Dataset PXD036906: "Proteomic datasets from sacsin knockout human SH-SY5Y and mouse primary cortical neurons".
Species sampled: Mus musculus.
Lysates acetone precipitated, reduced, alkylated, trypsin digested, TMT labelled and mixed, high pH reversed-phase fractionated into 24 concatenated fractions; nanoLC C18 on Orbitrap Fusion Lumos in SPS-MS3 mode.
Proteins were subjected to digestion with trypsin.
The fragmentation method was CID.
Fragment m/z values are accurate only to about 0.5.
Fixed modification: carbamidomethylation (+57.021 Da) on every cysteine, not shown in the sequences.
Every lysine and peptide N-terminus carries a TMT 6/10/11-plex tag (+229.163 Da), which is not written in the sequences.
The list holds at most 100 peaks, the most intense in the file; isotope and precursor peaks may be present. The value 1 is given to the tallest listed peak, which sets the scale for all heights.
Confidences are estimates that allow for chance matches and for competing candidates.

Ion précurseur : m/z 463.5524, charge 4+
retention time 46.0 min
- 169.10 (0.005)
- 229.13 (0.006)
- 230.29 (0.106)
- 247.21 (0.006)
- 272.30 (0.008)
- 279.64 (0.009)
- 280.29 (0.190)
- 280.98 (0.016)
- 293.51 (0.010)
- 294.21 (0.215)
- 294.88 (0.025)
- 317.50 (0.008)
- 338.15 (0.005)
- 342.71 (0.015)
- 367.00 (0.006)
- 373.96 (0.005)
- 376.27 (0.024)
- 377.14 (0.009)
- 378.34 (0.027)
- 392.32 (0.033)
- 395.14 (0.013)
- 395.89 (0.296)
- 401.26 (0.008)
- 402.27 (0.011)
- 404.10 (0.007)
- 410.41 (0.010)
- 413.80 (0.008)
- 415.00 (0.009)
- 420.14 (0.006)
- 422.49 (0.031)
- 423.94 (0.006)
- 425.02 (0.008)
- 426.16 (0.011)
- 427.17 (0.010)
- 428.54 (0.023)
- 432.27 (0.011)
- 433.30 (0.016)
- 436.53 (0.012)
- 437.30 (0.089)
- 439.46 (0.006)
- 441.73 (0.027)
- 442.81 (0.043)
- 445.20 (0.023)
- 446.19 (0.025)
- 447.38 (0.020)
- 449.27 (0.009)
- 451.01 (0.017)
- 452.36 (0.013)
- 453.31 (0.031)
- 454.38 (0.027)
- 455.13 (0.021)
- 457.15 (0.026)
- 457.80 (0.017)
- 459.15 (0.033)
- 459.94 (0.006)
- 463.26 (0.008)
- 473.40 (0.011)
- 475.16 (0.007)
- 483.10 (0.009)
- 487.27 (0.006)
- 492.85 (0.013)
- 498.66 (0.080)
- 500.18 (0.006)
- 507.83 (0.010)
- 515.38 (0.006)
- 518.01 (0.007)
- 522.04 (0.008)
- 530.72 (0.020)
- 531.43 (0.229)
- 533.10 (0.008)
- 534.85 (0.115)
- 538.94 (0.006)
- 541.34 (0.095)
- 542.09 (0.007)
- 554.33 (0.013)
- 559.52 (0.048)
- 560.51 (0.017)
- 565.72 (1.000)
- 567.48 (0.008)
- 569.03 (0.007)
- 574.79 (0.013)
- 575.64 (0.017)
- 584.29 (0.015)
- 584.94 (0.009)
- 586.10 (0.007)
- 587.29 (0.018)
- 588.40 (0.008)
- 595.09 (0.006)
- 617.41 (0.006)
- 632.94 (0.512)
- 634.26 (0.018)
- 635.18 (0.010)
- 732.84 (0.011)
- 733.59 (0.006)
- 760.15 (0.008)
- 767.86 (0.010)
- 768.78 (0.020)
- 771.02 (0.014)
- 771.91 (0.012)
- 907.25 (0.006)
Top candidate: KPVYDGKK (confident)
Chemical formula: C75[13C]16H151N15[15N]4O20
Bonds covered: 5 of 7
Source protein: Protein argonaute-1 (Ago1, Q8CJG1)
Position in protein: 89-96
Species: Mus musculus
Matched peaks: 632.94 y7++, 395.89 y3++, 531.43 b5++, 294.21 b1++, 534.85 y5++, 559.52 a1, 459.15 precursor-H2O++++, 392.32 b3++, 422.49 y7+++, 453.31 y4++, 376.27 y1